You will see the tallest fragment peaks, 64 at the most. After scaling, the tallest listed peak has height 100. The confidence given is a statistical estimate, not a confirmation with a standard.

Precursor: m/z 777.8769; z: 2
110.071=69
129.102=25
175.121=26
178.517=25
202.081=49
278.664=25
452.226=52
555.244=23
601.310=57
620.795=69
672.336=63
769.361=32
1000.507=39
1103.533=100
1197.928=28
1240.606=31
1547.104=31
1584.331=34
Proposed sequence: SNIHCNTIAPNAGSR [99%]
Modified residues: none; Elemental formula: C62H103N23O22S; Theoretical neutral mass: 1553.7369 Da; Precursor error: +1.5 ppm; Share of listed intensity explained: 78%; Backbone bonds with an ion: 7 of 14; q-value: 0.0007; From protein: Peroxisomal multifunctional enzyme type 2 (HSD17B4, P51659); Precursor neutral mass: 1553.739 Da; Order not fixed by the main ion series: S1-N2, N6-I8, P10-S14
Ion assignments: {"H immonium": 110.071, "y1": 175.121, "b2": 202.081, "b4": 452.226, "b5": 555.244, "y6": 601.310, "y12 2+": 620.795, "y7": 672.336, "p-NH3 2+": 769.361, "y10": 1000.507, "y11": 1103.533, "y12": 1240.606}

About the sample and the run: The study's record names Homo sapiens and Mus musculus. The enzyme used for digestion was trypsin. The instrument in this experiment was Q Exactive.